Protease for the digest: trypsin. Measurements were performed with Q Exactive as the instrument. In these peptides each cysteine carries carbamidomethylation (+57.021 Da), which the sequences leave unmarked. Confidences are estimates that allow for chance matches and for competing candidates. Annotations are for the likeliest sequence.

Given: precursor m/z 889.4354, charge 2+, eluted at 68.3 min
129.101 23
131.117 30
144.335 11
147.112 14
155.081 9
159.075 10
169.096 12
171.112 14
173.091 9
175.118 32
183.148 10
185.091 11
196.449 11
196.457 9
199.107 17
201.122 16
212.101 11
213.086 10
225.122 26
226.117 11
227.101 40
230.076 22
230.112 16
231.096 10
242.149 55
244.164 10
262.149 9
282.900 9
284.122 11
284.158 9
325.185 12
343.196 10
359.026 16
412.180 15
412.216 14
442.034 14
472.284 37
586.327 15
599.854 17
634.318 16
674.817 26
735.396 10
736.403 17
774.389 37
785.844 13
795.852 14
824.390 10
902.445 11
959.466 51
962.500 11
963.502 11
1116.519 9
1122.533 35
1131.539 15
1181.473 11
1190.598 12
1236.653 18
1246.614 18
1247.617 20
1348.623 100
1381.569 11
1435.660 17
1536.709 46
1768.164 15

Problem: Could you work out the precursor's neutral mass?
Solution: It comes to 1776.856 Da, via (m/z − 1.00728) × 2.

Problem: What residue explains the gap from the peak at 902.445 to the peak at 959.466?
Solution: The spacing comes out at 57.021. That corresponds to glycine (G), residue mass 57.021.

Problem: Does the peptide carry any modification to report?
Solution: Modifications to report: none.

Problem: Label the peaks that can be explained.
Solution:
175.118: y1 +R
262.149: y2 +S
472.284: y4 +PI
586.327: y5 +N
774.389: y7 +GM
902.445: y8 +Q
959.466: y9 +G
1122.533: y10 +Y
1348.623: y12 +PE
674.817: y12++
1435.660: y13 +S
1536.709: y14 +T
242.149: b2 +LQ
343.196: b3 +T
225.122: b2-NH3
325.185: b3-H2O
412.216: b4-H2O
185.091: internal-SP
199.107: internal-PE-CO
201.122: internal-IS
212.101: internal-NP
227.101: internal-PE
230.112: internal-QT

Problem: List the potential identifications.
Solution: LQTSPEYGQGMNPISR, 90%